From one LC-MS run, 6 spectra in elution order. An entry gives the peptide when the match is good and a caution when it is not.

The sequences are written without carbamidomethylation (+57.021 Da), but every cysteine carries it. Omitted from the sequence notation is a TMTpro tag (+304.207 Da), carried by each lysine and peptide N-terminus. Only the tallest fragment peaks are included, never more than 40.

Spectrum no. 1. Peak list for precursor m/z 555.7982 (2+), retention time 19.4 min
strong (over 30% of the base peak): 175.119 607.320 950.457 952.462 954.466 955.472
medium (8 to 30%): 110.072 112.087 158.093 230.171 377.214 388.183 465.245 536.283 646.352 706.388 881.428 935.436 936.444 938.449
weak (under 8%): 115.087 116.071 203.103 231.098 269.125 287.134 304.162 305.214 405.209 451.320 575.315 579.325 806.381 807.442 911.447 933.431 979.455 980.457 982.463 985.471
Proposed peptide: CAAVTER
Probability: 0.99
Monoisotopic mass: 1109.5824 Da | Precursor mass error: -0.5 ppm | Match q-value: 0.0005
Annotation: y1 (175.119) | b3 (607.320) | b4 (706.388) | b2 (536.283) | y1-NH3 (158.093) | R-NH3 immonium (112.087) | b1 (465.245) | y6 (646.352) | y3-NH3 (388.183) | y2 (304.162) | intact tag (305.214) | y3 (405.209) | y2-NH3 (287.134) | b5 (807.442) | y5 (575.315) | a3 (579.325)

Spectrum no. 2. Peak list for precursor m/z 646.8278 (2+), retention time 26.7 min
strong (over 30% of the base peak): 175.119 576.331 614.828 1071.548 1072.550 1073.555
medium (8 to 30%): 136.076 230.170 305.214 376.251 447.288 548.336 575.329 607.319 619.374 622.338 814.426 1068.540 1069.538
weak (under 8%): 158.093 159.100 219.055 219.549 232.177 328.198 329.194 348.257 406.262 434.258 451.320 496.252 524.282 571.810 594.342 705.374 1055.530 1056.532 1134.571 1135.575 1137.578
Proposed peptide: TSEM[Oxidation]YSVR
Probability: 0.90
Monoisotopic mass: 1291.6403 Da | Precursor mass error: +0.6 ppm | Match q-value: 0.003
Annotation: parent-CH4SO^2 (614.828) | y1 (175.119) | Y immonium (136.076) | y5-CH4SO (607.319) | intact tag (305.214) | b3 (622.338) | b4-CH4SO (705.374) | y1-NH3 (158.093) | a3 (594.342) | b1 (406.262) | y4 (524.282)

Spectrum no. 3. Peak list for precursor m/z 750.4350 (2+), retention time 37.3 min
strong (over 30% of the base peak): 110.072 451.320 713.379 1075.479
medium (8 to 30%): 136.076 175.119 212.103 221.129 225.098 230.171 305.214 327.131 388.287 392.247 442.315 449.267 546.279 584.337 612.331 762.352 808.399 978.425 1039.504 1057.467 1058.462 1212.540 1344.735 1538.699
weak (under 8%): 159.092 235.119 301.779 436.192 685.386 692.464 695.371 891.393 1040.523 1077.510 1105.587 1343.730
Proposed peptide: STAEDLQK
Probability: 0.90
Monoisotopic mass: 1498.8488 Da | Precursor mass error: +4.4 ppm | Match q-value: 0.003
Annotation: y1 (451.320) | intact tag (305.214) | b5 (808.399) | b1 (392.247) | y3 (692.464)
Likely co-fragmented peptide: SGYTPNDHPSESEWNAR, charge 3, m/z 751.02; its peaks: y1 (175.119) | b2 (449.267) | y4 (546.279) | b3 (612.331) | b4 (713.379) | y6 (762.352) | y7 (891.393) | y8 (978.425) | b7 (1039.504) | y9 (1075.479) | y10 (1212.540)

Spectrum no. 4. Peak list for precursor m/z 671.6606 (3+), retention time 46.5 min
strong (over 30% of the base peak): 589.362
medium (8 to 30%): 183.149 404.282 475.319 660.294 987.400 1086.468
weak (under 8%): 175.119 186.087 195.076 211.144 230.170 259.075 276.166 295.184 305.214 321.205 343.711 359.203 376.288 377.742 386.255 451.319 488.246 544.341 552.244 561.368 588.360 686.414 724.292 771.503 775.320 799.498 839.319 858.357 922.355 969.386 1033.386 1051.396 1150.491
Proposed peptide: VANPIVEM[Oxidation]DGDEM[Oxidation]TR
Probability: 0.99
Monoisotopic mass: 2011.9515 Da | Precursor mass error: +4.2 ppm | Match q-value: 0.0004
Annotation: b3 (589.362) | b2 (475.319) | internal-PI-CO (183.149) | b1 (404.282) | y6-CH4SO (660.294) | y4-CH4SO (488.246) | y7-CH4SO (775.320) | y9-CH4SO (1051.396) | y6 (724.292) | b5 (799.498) | y1 (175.119) | a3 (561.368) | y4 (552.244) | y8-CH4SO (922.355) | y7 (839.319) | a1 (376.288) | b4 (686.414) | intact tag (305.214) | internal-AN (186.087) | internal-PI (211.144) | y2 (276.166) | a5 (771.503) | y3-CH4SO (359.203)

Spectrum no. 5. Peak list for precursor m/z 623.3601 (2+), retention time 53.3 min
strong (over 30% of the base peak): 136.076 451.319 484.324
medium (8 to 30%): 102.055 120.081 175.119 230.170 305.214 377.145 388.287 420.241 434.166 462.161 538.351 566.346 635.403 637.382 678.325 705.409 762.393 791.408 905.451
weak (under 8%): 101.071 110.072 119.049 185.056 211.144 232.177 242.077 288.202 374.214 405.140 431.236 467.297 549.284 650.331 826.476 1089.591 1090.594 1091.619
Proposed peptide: DLNDPLVR
Probability: 0.80
Annotation: y4 (484.324) | y1 (175.119) | b4 (762.393) | b1 (420.241) | intact tag (305.214) | y4-NH3 (467.297) | y7 (826.476)

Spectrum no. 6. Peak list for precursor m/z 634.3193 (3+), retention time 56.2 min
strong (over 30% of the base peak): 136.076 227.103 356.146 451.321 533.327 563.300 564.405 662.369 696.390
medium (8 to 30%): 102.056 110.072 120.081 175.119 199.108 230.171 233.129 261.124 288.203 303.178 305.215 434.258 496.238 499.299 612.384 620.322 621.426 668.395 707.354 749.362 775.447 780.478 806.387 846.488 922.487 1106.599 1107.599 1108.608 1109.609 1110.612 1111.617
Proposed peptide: EGEEGNAAYILM[Oxidation]QR
Probability: 0.99
Monoisotopic mass: 1899.9321 Da | Precursor mass error: +2.1 ppm | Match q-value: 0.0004
Annotation: y4 (563.300) | Y immonium (136.076) | y1 (175.119) | b1 (434.258) | b3 (620.322) | y6-CH4SO (775.447) | E immonium (102.056) | y7-CH4SO (846.488) | intact tag (305.215) | y5-CH4SO (612.384) | b5 (806.387) | y2 (303.178) | y4-CH4SO (499.299) | b4 (749.362)

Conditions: The sample analysed here came from Arabidopsis thaliana. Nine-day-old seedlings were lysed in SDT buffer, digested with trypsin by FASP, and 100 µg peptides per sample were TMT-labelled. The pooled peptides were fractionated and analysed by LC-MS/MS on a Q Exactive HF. Conditions of this sample: material: seedlings; medium: MS solid medium. Proteins were proteolysed with trypsin. Run on Q Exactive HF, fragmented with HCD.